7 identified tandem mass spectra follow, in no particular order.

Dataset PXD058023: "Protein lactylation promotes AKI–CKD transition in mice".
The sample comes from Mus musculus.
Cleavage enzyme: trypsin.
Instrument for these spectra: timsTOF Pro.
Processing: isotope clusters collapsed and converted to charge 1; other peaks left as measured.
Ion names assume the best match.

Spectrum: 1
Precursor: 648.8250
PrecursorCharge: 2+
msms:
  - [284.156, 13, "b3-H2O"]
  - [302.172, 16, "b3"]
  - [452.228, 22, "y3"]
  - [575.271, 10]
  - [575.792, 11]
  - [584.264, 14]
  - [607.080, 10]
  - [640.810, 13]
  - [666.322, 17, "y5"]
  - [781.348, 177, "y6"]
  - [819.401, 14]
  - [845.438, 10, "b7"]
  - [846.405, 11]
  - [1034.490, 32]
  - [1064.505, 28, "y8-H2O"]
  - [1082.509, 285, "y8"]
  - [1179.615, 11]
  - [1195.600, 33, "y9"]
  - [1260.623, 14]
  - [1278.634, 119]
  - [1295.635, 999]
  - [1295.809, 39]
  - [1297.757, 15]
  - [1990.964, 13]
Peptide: TLSK(+86.04)DDVNYR (0.90)
Precursor error: -0.2 ppm
Explained intensity: 31%

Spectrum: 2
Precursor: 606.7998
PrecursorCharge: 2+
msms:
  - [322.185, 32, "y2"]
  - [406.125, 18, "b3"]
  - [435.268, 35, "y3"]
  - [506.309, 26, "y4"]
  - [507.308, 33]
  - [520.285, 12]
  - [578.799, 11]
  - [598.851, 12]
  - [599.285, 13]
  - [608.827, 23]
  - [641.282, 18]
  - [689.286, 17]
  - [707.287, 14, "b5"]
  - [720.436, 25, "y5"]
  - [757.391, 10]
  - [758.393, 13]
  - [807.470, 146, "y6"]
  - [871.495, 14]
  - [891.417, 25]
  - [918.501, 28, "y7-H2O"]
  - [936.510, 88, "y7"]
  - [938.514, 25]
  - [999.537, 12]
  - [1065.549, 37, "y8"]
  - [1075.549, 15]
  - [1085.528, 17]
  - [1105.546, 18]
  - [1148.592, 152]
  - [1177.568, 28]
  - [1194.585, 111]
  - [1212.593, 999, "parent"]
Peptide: M(+15.99)EESK(+86.04)ALFR (0.90)
Precursor error: -0.5 ppm
Explained intensity: 71%

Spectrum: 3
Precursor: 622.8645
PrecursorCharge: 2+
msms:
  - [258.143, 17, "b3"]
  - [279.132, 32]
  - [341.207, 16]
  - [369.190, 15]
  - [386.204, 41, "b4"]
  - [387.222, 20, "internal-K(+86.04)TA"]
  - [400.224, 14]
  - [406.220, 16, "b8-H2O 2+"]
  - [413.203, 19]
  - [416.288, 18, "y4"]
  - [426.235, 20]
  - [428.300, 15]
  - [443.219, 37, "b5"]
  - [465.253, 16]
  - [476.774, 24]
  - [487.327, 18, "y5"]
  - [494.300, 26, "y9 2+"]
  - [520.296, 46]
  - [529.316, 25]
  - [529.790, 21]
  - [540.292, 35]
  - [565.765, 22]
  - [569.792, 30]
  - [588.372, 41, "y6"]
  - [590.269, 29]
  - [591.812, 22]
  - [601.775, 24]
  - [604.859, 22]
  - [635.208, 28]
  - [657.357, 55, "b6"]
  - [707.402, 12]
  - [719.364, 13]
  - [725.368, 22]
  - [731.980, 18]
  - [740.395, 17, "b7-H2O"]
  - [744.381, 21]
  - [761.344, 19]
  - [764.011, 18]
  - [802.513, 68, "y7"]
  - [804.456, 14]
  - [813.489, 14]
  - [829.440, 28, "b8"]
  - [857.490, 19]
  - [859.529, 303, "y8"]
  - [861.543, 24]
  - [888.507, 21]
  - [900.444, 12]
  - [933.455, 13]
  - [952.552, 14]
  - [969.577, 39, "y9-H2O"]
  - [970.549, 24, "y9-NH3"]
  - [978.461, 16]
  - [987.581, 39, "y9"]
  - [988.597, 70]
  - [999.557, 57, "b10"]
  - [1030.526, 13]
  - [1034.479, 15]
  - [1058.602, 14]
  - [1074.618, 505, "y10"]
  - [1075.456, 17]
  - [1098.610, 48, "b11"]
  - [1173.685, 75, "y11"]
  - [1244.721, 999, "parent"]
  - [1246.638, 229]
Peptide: AVSQGK(+86.04)TAGLVK (0.90)
Precursor error: +0.7 ppm
Explained intensity: 69%
Protein match: Inter-alpha-trypsin inhibitor heavy chain H3 (Itih3, Q61704)

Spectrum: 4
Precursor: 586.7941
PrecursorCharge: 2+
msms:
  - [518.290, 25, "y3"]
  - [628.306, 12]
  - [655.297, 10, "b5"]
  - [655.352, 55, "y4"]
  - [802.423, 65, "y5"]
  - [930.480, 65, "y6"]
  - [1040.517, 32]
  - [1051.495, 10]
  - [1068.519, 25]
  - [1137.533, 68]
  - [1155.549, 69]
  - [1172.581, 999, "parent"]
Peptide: NQQFHK(+86.04)ER (0.85); another sequence or form (0.15)
Precursor error: +0.2 ppm
Explained intensity: 85%
Protein match: Non-POU domain-containing octamer-binding protein (Nono, Q99K48)

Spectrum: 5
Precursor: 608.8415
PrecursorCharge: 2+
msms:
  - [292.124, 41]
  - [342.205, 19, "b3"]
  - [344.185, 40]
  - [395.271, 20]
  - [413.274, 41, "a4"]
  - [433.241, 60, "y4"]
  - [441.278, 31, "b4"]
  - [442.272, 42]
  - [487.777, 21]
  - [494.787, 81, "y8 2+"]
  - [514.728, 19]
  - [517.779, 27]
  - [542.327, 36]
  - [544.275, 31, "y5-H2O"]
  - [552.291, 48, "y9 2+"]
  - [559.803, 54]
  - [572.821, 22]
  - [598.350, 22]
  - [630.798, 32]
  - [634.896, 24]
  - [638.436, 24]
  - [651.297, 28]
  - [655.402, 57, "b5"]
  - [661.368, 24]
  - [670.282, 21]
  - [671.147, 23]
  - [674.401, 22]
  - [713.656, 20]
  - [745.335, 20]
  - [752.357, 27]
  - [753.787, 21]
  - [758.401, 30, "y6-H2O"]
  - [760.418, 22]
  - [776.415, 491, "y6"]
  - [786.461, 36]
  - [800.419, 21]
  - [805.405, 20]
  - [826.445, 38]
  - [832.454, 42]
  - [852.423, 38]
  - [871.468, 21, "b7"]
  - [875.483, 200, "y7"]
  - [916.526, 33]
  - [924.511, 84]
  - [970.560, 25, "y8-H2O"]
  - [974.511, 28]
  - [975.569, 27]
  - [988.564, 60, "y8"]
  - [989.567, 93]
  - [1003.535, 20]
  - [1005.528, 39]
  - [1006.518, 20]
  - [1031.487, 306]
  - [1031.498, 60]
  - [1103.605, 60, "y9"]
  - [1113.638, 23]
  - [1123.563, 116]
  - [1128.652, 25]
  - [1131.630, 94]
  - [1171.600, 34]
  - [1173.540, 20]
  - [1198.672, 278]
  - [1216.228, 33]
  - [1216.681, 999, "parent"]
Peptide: IDLVK(+86.04)ESQAK (0.90)
Precursor error: -2.2 ppm
Explained intensity: 51%

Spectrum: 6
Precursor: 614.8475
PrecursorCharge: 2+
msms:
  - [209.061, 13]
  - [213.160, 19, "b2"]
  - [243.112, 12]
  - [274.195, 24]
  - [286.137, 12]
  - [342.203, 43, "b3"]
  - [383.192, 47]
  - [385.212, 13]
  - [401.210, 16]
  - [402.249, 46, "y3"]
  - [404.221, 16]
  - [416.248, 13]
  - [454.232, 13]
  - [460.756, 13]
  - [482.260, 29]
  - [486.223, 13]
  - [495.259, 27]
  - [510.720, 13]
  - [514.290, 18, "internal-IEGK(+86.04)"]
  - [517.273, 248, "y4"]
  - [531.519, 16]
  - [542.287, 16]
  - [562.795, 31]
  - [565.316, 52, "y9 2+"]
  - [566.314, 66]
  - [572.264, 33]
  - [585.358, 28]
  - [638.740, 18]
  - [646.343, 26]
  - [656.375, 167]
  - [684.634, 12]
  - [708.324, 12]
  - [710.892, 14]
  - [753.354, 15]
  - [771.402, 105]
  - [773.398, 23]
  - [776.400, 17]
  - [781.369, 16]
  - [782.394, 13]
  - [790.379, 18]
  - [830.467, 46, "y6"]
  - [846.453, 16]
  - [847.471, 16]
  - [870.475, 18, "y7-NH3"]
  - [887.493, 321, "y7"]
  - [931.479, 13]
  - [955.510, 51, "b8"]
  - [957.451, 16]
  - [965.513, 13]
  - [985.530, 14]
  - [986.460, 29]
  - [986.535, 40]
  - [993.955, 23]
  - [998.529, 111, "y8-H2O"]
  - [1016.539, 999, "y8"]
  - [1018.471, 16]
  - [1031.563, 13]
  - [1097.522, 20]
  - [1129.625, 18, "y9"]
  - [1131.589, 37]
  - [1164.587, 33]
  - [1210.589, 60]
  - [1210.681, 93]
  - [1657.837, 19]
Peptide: VIEGK(+86.04)VDQVR (0.90)
Precursor error: -1.5 ppm
Explained intensity: 59%

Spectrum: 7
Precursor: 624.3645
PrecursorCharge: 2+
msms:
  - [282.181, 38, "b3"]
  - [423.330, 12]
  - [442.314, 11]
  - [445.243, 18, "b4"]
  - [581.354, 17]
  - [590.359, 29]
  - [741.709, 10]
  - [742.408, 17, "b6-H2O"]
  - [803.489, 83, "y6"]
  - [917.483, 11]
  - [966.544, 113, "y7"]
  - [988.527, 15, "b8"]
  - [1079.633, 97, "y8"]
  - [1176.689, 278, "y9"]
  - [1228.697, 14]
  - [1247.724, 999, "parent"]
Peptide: APLYK(+86.04)TVEIK (0.85); another sequence or form (0.15)
Precursor error: -2.3 ppm
Explained intensity: 94%
Protein match: Palmitoyltransferase ZDHHC5 (Zdhhc5, Q8VDZ4)